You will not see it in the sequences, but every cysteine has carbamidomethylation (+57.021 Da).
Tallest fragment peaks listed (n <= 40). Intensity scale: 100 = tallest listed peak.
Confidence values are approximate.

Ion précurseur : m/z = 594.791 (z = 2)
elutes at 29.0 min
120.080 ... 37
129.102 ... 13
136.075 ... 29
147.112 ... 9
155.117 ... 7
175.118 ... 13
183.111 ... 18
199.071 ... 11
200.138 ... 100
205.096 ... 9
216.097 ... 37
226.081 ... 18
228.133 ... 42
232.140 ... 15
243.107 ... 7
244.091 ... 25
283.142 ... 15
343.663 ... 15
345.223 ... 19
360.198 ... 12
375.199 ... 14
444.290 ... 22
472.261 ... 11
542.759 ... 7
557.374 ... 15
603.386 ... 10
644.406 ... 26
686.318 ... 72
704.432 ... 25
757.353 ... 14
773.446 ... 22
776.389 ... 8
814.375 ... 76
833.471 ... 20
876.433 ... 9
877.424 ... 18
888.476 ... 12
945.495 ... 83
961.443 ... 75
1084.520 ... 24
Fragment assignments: imm. F 120.080; y1 175.118; a2 200.138; internal FG 205.096; b2 228.133; y6 2+ 343.663; y3 360.198; b3 375.199; y6 686.318; y7 757.353; y8 814.375; y9 961.443
Putative IDs:
1. NLFGAPNDANR (99%)
PTMs: none; Molecular formula: C50H77N17O17; Matched intensity: 47%; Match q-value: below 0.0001; From protein: Nucleoporin Nup54 alpha-helical domain-containing protein (npp-1, Q21295); Residues: 49-59; Protein's organism: Caenorhabditis elegans

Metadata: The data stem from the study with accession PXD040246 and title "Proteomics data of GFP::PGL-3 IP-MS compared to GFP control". This one is from Caenorhabditis elegans. Immunoprecipitation-mass spectrometry was used to identify protein components of PGL granules in heat-stressed Caenorhabditis elegans embryos. GFP::PGL-3 was pulled down with GFP-Trap beads from extracts of embryos grown at 26 °C and compared with a GFP-only control pull-down. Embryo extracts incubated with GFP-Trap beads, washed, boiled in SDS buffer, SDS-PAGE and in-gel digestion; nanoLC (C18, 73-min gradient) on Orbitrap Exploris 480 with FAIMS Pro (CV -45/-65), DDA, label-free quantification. Conditions of this sample: material: embryos; treatment: heat stress (26 °C); extract: GFP-Trap immunoprecipitation. Peptides were produced with trypsin as the protease. Instrument: Orbitrap Exploris 480, HCD.